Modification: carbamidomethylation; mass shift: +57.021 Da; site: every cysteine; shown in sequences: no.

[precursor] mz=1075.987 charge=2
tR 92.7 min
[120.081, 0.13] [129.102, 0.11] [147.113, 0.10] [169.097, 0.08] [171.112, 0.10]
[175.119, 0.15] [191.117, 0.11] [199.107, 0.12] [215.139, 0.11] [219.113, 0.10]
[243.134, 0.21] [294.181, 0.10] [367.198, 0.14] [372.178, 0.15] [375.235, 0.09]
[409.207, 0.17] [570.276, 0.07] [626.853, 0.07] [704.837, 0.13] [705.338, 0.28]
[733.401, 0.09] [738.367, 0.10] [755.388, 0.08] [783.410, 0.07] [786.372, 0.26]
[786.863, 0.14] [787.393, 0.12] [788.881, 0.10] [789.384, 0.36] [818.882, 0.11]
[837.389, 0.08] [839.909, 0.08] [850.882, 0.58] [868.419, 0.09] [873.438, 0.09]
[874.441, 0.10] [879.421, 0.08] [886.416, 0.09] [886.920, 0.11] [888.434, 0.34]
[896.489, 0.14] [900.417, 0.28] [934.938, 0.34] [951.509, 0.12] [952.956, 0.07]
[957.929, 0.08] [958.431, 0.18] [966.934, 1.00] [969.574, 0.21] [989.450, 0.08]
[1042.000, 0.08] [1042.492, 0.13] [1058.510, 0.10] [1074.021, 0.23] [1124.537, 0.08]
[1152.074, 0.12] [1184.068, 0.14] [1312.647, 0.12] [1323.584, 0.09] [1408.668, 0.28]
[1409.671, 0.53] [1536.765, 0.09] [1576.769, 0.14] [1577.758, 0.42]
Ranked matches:
  FAPPVDRPAPTYSNM[Oxidation]EEVD | tentative
Measured neutral mass: 2149.959 Da
Assignments: imm(F) 120.081, a2 191.117, b2 219.113, b7 783.410, b16-18^2 886.416, b16-18^2 isotope 886.920, y17-64^2 934.938, b9 951.509, y17-18^2 957.929, y17-17^2 958.431, y17^2 966.934, b12 1312.647

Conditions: The biological source of the sample is Homo sapiens. The study asks how cancer cells acquire resistance to PROTAC protein degraders. Total proteomes of degrader-resistant cancer cell lines, such as MZ1-resistant SUM159 cells, were compared with parental cells to identify resistance mechanisms, which pointed to the drug efflux pump MDR1. Cleavage enzyme: trypsin. Fragmentation type: HCD.